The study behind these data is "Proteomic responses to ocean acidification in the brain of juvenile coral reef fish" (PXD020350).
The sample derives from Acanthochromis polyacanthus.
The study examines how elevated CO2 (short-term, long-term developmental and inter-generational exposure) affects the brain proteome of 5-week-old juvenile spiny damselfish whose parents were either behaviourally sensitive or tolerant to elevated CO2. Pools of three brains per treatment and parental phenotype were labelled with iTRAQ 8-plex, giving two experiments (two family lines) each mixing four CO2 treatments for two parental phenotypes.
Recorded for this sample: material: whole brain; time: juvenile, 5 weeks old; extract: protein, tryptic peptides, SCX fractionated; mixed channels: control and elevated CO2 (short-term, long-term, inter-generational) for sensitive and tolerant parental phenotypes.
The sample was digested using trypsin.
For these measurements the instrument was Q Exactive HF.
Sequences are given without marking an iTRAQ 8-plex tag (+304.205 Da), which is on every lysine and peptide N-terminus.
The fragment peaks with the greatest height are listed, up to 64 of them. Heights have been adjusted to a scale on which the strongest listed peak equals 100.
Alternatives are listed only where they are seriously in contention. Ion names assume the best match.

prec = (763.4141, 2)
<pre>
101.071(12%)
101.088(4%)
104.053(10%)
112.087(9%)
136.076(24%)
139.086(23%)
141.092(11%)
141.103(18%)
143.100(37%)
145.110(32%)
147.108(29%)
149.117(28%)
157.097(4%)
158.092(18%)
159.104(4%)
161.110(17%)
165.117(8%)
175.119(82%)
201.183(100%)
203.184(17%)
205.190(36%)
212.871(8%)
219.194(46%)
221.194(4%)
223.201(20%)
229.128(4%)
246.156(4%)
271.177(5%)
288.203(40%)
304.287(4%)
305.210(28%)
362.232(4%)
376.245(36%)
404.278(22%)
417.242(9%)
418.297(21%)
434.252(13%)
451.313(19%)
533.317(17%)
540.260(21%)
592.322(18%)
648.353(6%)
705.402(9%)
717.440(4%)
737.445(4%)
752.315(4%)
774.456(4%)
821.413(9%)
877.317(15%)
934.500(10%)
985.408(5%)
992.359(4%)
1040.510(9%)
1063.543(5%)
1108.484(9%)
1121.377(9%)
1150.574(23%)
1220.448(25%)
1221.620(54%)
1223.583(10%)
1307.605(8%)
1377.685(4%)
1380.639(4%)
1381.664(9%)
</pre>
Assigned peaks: 101.071 Imm-Q | 112.087 Imm-R-NH3 | 158.092 y(1)-NH3 | 175.119 y(1) | 271.177 y(2)-NH3 | 288.203 y(2) | 305.210 cleaved tag | 376.245 b(1) | 417.242 y(3) | 592.322 b(3) | 705.402 b(4) | 821.413 y(6) | 934.500 y(7) | 1063.543 y(8) | 1150.574 y(9)
Matches:
#1 ASELFQEELR (near certain)
Calculated monoisotopic mass: 1524.8091 Da; Precursor mass error: +3.0 ppm; Bonds covered: 7 of 9; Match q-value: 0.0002; From protein: Peripherin (A0A3Q1EPX6); Organism: Acanthochromis polyacanthus